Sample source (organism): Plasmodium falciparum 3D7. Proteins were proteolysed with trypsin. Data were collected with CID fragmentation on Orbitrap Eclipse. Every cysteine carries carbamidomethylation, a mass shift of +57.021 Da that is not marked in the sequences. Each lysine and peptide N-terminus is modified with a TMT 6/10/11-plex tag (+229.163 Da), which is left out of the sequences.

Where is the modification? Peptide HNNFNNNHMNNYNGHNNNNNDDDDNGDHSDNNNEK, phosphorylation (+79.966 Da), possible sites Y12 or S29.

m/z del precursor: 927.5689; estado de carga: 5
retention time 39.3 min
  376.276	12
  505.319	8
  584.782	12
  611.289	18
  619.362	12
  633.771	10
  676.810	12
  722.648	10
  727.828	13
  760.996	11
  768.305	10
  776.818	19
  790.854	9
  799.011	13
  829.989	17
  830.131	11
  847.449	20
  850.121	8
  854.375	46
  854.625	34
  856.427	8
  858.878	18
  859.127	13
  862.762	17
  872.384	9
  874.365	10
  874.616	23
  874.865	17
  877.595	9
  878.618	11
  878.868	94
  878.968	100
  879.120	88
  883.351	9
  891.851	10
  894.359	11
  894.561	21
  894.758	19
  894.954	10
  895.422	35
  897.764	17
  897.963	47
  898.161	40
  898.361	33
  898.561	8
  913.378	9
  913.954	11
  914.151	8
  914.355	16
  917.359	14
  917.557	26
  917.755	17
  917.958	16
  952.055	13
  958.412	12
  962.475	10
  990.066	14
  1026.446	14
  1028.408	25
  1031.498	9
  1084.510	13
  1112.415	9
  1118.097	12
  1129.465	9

y11^2 at 776.818, y13^2 at 891.851 and b15^2 at 1026.446 can be matched with the modification on S29, but not with it on Y12. Localized to S29: HNNFNNNHMNNYNGHNNNNNDDDDNGDHS[Phospho]DNNNEK.

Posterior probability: 0.99
Fragment matches: 376.28 y1; 505.32 y2; 619.36 y3; 847.45 y5; 962.48 y6; 1129.47 y7; 633.77 y8^2; 776.82 y11^2; 891.85 y13^2; 856.43 b5; 1084.51 b7; 611.29 b8^2; 676.81 b9^2; 790.85 b11^2; 872.38 b12^2; 1026.45 b15^2; 722.65 b16^3; 1031.50 y7-98; 584.78 y8-98^2; 727.83 y11-98^2; 768.31 y11-17^2